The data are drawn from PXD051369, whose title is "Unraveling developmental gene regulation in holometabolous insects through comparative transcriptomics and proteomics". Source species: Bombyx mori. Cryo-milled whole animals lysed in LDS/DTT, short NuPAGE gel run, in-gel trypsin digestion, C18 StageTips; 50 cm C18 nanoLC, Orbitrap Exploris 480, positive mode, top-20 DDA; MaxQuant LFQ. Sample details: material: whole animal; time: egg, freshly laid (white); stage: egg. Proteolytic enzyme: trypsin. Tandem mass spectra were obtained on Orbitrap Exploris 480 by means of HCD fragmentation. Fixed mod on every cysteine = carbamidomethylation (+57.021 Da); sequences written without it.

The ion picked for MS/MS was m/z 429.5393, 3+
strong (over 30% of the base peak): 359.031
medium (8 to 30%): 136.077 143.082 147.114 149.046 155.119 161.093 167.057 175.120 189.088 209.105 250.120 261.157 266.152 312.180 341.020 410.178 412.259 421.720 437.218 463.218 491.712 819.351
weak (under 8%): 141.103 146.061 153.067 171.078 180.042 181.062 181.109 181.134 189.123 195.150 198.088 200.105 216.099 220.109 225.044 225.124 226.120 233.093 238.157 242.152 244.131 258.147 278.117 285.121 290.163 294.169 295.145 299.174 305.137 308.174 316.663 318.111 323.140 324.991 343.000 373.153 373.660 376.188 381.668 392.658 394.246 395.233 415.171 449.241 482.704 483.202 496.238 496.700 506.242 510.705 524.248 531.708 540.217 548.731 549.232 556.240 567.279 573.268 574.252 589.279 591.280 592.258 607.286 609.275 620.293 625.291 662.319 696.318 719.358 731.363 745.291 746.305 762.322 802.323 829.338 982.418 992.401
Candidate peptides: {"HAVESTAQSDNK": "99%"}
Modified residues: none
Elemental formula: C51H83N17O22
Calculated monoisotopic mass: 1285.5899 Da
Intensity explained: 16%
Cleavages seen: 10 of 11
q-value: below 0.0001
Protein match: H(+)-transporting two-sector ATPase (100037424, A1E9B3)
Position in protein: 553-564
Neutral mass: 1285.596 Da
Residues whose order the peaks leave open: H1-A2
Peaks accounted for:
| m/z | ion |
|---|---|
| 147.11 | y1 |
| 181.11 | a2 |
| 209.11 | b2 |
| 244.13 | y2-17 |
| 261.16 | y2 |
| 290.16 | b3-18 |
| 308.17 | b3 |
| 376.19 | y3 |
| 437.22 | b4 |
| 463.22 | y4 |
| 506.24 | b5-18 |
| 524.25 | b5 |
| 573.27 | y5-18 |
| 574.25 | y5-17 |
| 591.28 | y5 |
| 607.29 | b6-18 |
| 625.29 | b6 |
| 662.32 | y6 |